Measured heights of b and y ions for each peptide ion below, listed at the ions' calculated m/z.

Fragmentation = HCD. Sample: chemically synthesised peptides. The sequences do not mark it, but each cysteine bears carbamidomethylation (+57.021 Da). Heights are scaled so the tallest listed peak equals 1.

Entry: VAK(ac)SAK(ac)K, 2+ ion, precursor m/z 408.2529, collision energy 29
#1 147.113 [0.74] y1
#2 317.218 [0.07] y2
#3 323.200 [0.02] y5(2+)
#4 341.218 [0.84] b3
#5 388.255 [0.15] y3
#6 428.250 [0.60] b4
#7 475.287 [1.00] y4
#8 499.287 [0.09] b5
#9 645.393 [0.70] y5
#10 669.393 [0.11] b6

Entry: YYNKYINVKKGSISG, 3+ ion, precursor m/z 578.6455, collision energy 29
#1 163.071 [0.64] y2
#2 276.155 [0.02] y3
#3 327.134 [0.24] b2
#4 338.703 [0.01] y7(2+)
#5 366.671 [0.01] b5(2+)
#6 388.237 [0.03] y8(2+)
#7 423.213 [0.02] b6(2+)
#8 441.177 [0.07] b3
#9 445.259 [0.09] y9(2+)
#10 480.235 [0.04] b7(2+)
#11 501.801 [0.03] y10(2+)
#12 529.769 [0.02] b8(2+)
#13 548.304 [0.11] y6
#14 569.272 [0.10] b4
#15 583.332 [0.19] y11(2+)
#16 647.380 [0.26] y12(2+)
#17 657.864 [0.04] b10(2+)
#18 676.399 [0.20] y7
#19 686.375 [0.02] b11(2+)
#20 704.401 [1.00] y13(2+)
#21 729.891 [0.10] b12(2+)
#22 732.335 [0.11] b5
#23 775.467 [0.07] y8
#24 785.933 [0.46] y14(2+)
#25 786.433 [0.72] b13(2+)
#26 829.949 [0.02] b14(2+)
#27 845.419 [0.07] b6
#28 889.510 [0.12] y9
#29 959.462 [0.07] b7
#30 1002.594 [0.05] y10
#31 1058.531 [0.04] b8
#32 1165.658 [0.05] y11

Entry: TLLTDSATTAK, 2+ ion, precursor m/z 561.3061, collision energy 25
#1 147.113 [0.01] y1
#2 215.139 [0.73] b2
#3 319.198 [0.02] y3
#4 328.223 [0.12] b3
#5 420.245 [0.02] y4
#6 429.271 [0.03] b4
#7 454.240 [0.13] y9(2+)
#8 491.282 [0.02] y5
#9 510.782 [0.01] y10(2+)
#10 578.314 [0.07] y6
#11 693.341 [0.22] y7
#12 794.389 [0.64] y8
#13 907.473 [1.00] y9
#14 1020.557 [0.02] y10

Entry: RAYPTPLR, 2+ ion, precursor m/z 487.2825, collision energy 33
#1 175.119 [1.00] y1
#2 228.146 [0.03] b2
#3 288.203 [0.02] y2
#4 292.182 [0.02] y5(2+)
#5 295.158 [0.02] b5(2+)
#6 385.256 [0.07] y3
#7 391.209 [0.09] b3
#8 583.356 [0.20] y5
#9 589.309 [0.33] b5
#10 746.420 [0.16] y6
#11 799.446 [0.18] b7
#12 817.457 [0.23] y7

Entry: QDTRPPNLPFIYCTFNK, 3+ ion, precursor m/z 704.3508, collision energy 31
#1 147.113 [0.31] y1
#2 244.093 [0.07] b2
#3 261.156 [0.31] y2
#4 405.199 [0.07] b7(2+)
#5 408.224 [0.09] y3
#6 416.687 [0.04] y6(2+)
#7 461.741 [0.19] b8(2+)
#8 509.272 [0.25] y4
#9 510.267 [0.29] b9(2+)
#10 595.289 [0.44] y9(2+)
#11 669.302 [0.51] y5
#12 809.390 [0.59] b7
#13 832.366 [1.00] y6
#14 922.474 [0.75] b8
#15 934.480 [0.25] y15(2+)
#16 945.450 [0.73] y7
#17 991.993 [0.07] y16(2+)
#18 1092.518 [0.55] y8
#19 1166.595 [0.07] b10
#20 1189.571 [0.80] y9

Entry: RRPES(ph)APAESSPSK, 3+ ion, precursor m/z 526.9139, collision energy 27
#1 147.113 [0.20] y1
#2 157.108 [0.10] b2(2+)
#3 234.145 [0.05] y2
#4 270.156 [0.13] b4(2+)
#5 313.210 [0.05] b2
#6 331.198 [0.39] y3
#7 353.655 [0.19] b5(2+)
#8 389.174 [0.15] b6(2+)
#9 401.701 [0.20] y8(2+)
#10 418.230 [0.08] y4
#11 473.219 [0.10] b8(2+)
#12 505.262 [0.24] y5
#13 537.740 [0.32] b9(2+)
#14 624.772 [0.10] b11(2+)
#15 633.766 [0.10] y12(2+)
#16 705.341 [0.07] y7
#17 716.814 [0.11] b13(2+)
#18 777.340 [0.11] b6
#19 802.394 [1.00] y8
#20 873.431 [0.33] y9

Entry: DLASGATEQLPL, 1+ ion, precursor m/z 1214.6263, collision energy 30
#1 229.118 [0.26] b2
#2 229.155 [0.83] y2
#3 300.155 [0.34] b3
#4 342.239 [0.12] y3
#5 387.187 [0.24] b4
#6 444.209 [0.22] b5
#7 515.246 [1.00] b6
#8 616.294 [0.64] b7
#9 745.336 [0.52] b8
#10 873.395 [0.86] b9
#11 986.479 [0.72] b10